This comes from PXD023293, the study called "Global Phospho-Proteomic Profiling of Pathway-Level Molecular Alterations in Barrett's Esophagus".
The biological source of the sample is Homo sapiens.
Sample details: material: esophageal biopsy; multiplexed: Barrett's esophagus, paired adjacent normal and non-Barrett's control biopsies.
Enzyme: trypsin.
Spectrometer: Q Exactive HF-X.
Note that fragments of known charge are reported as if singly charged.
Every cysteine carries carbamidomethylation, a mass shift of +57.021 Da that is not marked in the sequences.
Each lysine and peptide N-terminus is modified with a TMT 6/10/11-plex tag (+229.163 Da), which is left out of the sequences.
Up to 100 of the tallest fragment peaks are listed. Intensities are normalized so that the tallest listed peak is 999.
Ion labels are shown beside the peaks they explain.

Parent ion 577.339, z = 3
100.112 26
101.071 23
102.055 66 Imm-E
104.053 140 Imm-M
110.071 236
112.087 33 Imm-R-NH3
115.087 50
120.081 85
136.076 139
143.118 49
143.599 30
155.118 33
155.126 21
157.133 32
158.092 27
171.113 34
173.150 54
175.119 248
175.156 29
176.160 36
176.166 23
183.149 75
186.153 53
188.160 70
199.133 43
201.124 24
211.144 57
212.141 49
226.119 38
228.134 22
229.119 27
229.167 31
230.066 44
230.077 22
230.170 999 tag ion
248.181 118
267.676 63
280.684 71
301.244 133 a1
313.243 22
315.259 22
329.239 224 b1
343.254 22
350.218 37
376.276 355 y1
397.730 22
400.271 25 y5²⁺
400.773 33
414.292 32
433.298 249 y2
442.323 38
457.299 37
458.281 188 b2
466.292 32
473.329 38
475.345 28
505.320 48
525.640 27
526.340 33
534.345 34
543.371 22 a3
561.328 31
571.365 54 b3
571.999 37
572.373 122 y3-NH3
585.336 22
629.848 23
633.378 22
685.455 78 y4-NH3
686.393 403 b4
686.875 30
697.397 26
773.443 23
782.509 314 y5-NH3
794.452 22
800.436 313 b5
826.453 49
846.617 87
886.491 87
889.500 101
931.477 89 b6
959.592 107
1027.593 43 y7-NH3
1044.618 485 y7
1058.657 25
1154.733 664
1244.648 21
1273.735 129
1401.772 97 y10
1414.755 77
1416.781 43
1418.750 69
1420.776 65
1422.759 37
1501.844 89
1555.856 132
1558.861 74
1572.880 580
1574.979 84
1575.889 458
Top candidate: VELDNMPLRGK [firm]
Elemental formula: C70[13C]8H134N18[15N]2O21S; Calculated mass: 1728.9962 Da; Matched intensity: 44%; Backbone bonds with an ion: 8 of 10; From protein: Non-POU domain-containing octamer-binding protein (NONO, Q15233); Protein positions: 127-137; Protein's organism: Homo sapiens; Measured neutral mass: 1728.995 Da; Residues whose order the peaks leave open: P7-R9